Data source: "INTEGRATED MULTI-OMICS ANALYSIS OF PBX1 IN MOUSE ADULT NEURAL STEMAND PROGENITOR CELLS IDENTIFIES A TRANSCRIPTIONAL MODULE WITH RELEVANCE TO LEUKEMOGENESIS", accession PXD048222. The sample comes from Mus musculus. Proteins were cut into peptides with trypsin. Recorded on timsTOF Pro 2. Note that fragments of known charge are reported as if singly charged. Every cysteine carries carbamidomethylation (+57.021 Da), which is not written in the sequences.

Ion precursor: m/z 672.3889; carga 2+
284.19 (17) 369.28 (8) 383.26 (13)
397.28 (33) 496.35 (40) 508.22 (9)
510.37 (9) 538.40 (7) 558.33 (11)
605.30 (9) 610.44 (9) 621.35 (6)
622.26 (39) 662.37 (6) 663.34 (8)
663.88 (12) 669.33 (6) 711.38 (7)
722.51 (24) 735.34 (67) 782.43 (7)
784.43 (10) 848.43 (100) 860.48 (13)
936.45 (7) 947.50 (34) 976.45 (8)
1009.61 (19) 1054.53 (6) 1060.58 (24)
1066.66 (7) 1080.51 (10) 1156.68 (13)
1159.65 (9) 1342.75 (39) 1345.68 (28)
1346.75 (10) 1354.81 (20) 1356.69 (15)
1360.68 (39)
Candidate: IAVLVLLNEM[Oxidation]GR (prob. 0.99)
PTMs: oxidation on M10
From protein: Anaphase-promoting complex subunit 5 (Anapc5, Q8BTZ4)
Residues: 23-34
Measured neutral mass: 1342.763 Da
Order not fixed by the main ion series: I1-A2, E9-R12
Marked peaks: 284.19 [b3]; 369.28 [a4]; 383.26 [int(AVLV)]; 397.28 [b4]; 496.35 [b5]; 508.22 [y4]; 622.26 [y5]; 663.88 [p-NH3++]; 722.51 [b7]; 735.34 [y6]; 784.43 [y7-CH4SO]; 848.43 [y7]; 947.50 [y8]; 1060.58 [y9]; 1159.65 [y10]